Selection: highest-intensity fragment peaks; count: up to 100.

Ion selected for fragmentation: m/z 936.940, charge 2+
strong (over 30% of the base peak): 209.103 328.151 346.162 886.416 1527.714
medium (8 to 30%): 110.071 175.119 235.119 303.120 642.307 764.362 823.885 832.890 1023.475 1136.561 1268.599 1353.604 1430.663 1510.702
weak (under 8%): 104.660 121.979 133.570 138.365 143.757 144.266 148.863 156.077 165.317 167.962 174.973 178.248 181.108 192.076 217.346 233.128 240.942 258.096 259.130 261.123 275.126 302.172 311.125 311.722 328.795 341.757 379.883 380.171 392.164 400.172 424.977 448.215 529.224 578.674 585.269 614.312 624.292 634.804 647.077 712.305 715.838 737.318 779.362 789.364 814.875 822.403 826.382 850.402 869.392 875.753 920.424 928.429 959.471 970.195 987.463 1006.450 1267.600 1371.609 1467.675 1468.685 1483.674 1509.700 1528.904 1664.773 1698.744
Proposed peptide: AHHPYMIHPGFHTGDR (confidence 0.99)
Modifications: none
Formula: C84H117N27O21S
Theoretical neutral mass: 1871.8638 Da
Share of listed intensity explained: 81%
Bond coverage: 11 of 15
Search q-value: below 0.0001
Organism: Prevotella intermedia
Order taken from the database: A1-H2, G10-F11, T13-D15
Fragment matches: 110.07 = H immonium, 175.12 = y1, 181.11 = a2, 209.10 = b2, 233.13 = int PY-CO, 235.12 = int HP, 261.12 = int PY, 275.13 = int HH, 328.15 = b3-H2O, 346.16 = b3, 392.16 = int PYM, 448.22 = y4, 529.22 = int HPYM, 585.27 = y5, 642.31 = int PYMIH, 715.84 = y12++, 737.32 = b6, 764.36 = y13++, 789.36 = y7, 822.40 = a7, 823.89 = y14-H2O++, 832.89 = y14++, 850.40 = b7, 869.39 = y8-NH3, 886.42 = y8, 928.43 = precursor-NH3++, 959.47 = a8, 987.46 = b8, 1006.45 = y9-NH3, 1023.48 = y9, 1136.56 = y10, 1267.60 = y11, 1268.60 = y11 isotope, 1430.66 = y12, 1509.70 = y13-H2O, 1510.70 = y13-NH3, 1527.71 = y13, 1664.77 = y14, 1698.74 = b15

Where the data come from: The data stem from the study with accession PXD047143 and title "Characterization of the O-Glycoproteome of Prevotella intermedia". Derived from Prevotella intermedia ATCC 25611 = DSM 20706. Sample details: strain: ATCC 25611. The protease used was trypsin. The instrument was Orbitrap Fusion Lumos.